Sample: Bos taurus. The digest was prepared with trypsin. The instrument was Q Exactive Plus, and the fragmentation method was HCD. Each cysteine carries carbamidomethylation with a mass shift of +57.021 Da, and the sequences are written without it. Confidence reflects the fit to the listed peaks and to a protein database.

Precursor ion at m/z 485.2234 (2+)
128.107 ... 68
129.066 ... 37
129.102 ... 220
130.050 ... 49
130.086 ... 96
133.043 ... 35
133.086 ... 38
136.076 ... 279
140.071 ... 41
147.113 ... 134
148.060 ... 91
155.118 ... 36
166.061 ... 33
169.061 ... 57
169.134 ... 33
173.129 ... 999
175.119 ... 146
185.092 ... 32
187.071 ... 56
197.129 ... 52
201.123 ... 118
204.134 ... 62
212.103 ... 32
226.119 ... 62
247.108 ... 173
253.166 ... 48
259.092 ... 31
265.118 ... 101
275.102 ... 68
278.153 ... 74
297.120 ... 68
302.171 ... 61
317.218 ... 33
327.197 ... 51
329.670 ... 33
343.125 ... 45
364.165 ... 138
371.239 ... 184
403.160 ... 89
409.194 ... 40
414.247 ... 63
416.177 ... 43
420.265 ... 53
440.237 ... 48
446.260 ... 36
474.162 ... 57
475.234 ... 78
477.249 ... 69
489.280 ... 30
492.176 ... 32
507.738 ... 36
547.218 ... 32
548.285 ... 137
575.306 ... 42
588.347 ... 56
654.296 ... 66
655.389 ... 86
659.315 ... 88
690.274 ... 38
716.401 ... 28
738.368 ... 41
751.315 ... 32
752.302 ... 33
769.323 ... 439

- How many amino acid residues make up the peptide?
  Length: 9 residues.

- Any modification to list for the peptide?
  No, nothing to report.

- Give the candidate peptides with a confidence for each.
  TVDGSTMMK
How sure: almost certain, 99%
Not ruled out: none

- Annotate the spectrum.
  147.113 -> y1, 278.153 -> y2, 409.194 -> y3, 654.296 -> y6, 769.323 -> y7, 201.123 -> b2, 129.102 -> y1-H2O, 130.086 -> y1-NH3, 751.315 -> y7-H2O, 752.302 -> y7-NH3, 173.129 -> a2